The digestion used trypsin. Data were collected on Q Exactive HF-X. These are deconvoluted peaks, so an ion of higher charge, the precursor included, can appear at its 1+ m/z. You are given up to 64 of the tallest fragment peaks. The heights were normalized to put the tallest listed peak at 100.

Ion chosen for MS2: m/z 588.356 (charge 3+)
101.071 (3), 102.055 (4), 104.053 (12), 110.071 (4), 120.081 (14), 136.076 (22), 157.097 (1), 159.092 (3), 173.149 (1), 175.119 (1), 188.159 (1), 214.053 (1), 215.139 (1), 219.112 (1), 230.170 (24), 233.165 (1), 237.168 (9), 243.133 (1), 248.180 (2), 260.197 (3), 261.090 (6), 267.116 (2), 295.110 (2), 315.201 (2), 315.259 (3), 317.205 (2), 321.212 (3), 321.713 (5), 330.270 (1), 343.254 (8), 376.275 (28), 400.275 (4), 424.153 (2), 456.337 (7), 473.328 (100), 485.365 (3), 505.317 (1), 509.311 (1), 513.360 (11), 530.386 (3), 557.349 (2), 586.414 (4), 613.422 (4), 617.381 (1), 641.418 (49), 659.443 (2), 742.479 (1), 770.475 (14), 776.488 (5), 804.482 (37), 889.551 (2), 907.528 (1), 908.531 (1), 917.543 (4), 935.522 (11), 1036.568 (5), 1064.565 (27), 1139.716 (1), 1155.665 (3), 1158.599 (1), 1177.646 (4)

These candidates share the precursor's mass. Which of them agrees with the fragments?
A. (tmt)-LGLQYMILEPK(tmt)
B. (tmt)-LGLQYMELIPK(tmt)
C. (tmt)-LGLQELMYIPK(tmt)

It is B, (tmt)-LGLQYMELIPK(tmt). Matched b and y fragment ions: 9 for A, 12 for B and 10 for C.

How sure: firm, 99%
Peak assignments: 473.33 y2, 641.42 b4, 804.48 b5, 376.28 y1, 1064.57 b7, 230.17 intact tag, 136.08 immonium Y, 104.05 immonium M, 935.52 b6, 513.36 b3, 237.17 y2^2, 343.25 b1, 261.09 int. ME, 1036.57 a7, 776.49 a5, 586.41 y3, 1177.65 b8, 613.42 a4, 400.28 b2, 102.06 immonium E, 101.07 immonium Q, 315.26 a1, 485.37 a3, 267.12 int. YM-CO, 295.11 int. YM, 424.15 int. YME, 215.14 int. EL-CO, 243.13 int. EL, 908.53 a6 isotope, 907.53 a6